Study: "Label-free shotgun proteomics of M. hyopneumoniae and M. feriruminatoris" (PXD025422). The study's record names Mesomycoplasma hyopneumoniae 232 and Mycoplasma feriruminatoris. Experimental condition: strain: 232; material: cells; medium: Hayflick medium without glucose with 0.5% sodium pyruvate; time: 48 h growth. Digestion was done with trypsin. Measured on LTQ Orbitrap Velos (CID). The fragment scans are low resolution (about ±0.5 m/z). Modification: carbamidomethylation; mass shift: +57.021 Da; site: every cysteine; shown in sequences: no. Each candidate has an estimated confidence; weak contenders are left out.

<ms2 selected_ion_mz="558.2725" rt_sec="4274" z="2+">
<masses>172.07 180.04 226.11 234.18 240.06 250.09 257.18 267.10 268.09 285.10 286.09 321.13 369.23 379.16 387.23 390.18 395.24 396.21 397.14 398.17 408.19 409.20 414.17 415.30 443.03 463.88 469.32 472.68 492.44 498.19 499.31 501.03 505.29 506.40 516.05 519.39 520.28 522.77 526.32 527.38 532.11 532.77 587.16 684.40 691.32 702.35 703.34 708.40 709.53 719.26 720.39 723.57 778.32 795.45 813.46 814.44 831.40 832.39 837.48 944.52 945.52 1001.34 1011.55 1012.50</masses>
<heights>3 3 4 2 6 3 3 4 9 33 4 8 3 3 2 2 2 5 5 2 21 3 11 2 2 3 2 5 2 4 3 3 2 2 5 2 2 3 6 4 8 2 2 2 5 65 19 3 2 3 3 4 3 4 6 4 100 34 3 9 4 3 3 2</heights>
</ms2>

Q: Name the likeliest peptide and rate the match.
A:
  NGLEFFSSSK	0.99

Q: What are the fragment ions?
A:
ion	m/z
b2	172.07
y2	234.18
a3	257.18
b3-H2O	267.10
b3-NH3	268.09
b3	285.10
y3	321.13
y4-H2O	390.18
b4-H2O	396.21
y4	408.19
y4 13C	409.20
b4	414.17
b4 13C	415.30
y6-H2O	684.40
b6-NH3	691.32
y6	702.35
y6 13C	703.34
b6	708.40
b7-NH3	778.32
b7	795.45
y7-H2O	813.46
y7	831.40
y7 13C	832.39
y8	944.52
y8 13C	945.52

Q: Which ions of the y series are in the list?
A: y2, y3, y4, y6, y7 and y8.

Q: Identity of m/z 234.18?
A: It is y2 at m/z 234.18: the last 2 residues (SK), charge 1+.

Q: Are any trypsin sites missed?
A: Count: 0.

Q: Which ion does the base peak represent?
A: The peak at m/z 831.40 comes from y7, that is, the last 7 residues (EFFSSSK), charge 1+.